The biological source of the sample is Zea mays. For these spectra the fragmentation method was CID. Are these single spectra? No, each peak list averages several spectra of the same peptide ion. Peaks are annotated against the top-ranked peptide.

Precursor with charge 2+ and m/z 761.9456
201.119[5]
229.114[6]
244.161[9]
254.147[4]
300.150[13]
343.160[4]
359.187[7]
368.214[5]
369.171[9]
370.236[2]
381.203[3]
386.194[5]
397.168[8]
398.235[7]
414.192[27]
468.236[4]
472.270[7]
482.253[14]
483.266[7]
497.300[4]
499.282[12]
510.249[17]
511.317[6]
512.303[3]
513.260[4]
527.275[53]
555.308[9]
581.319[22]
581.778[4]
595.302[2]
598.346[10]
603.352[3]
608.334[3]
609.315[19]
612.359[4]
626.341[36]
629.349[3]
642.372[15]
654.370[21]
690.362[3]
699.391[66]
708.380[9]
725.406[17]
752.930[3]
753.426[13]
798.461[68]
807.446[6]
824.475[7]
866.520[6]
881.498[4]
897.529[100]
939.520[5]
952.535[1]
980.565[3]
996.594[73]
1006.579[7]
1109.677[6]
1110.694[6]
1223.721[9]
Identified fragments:
y2: 244.161
y3: 359.187
y4: 472.270
y6: 642.372
y7: 699.391
y8: 798.461
y9: 897.529
y10: 996.594
y11: 1109.677
y12: 1223.721
y12++: 612.359
b2: 229.114
b3: 300.150
b4: 414.192
b5: 527.275
b6: 626.341
b7: 725.406
b8: 824.475
b9: 881.498
y12-H2O++: 603.352
b4-NH3: 397.168
b5-NH3: 510.249
b6-H2O: 608.334
b6-NH3: 609.315
b7-NH3: 708.380
b8-NH3: 807.446
a2: 201.119
a4: 386.194
a5: 499.282
a6: 598.346
parent-H2O++: 752.930
parent-NH3++: 753.426
internal ANLV: 398.235
y11 M+1: 1110.694
Leading candidate: DLANLVVVGGLLDPK
Chance of being right: 0.99
Modified residues: none | Formula: C69H119N17O21 | Explained intensity: 81% | Cleavages seen: 11 of 14 | Stretches of unproven order: D1-L2, G10-L11, P14-K15